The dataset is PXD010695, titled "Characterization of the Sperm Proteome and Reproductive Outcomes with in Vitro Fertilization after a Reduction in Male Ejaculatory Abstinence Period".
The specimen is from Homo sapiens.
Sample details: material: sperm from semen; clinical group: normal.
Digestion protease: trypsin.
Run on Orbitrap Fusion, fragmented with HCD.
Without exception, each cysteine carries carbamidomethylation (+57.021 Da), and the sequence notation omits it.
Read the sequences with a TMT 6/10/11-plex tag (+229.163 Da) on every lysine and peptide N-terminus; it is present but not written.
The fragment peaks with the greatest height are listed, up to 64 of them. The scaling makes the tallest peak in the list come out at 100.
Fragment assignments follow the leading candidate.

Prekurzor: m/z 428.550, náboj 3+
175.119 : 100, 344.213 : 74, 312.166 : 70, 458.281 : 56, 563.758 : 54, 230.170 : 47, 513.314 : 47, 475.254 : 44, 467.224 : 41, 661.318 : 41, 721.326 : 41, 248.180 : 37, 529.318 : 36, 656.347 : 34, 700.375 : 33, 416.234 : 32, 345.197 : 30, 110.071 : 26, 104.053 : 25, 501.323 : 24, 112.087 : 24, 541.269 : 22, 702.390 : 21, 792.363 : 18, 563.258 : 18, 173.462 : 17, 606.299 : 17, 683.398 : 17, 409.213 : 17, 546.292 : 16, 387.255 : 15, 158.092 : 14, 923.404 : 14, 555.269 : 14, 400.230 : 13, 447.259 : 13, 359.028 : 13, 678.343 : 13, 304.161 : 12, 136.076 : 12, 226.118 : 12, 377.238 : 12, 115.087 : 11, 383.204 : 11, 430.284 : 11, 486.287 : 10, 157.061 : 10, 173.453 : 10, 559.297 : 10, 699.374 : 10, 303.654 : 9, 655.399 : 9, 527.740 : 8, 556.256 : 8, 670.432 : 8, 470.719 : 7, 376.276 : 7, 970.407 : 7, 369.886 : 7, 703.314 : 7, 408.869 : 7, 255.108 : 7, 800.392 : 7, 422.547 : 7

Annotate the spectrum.
175.12 is y1; 344.21 is b1; 312.17 is y4^2; 230.17 is whole tag; 475.25 is b2; 467.22 is y3; 661.32 is b4; 721.33 is y5-17; 104.05 is immonium M; 112.09 is immonium R-17; 792.36 is y6-17; 606.30 is y4-17; 409.21 is b5^2; 546.29 is b3; 158.09 is y1-17; 923.40 is y7-17; 555.27 is b7^2; 447.26 is a2; 304.16 is y2; 136.08 is immonium Y; 303.65 is y4-17^2; 470.72 is y7^2; 800.39 is b5-17; 422.55 is parent-18^3

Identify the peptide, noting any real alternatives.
{"NMADRYER": 0.99}

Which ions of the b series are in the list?
b1, b2, b3, b4, b5 and b7.

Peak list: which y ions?
y1, y2, y3, y4 and y7.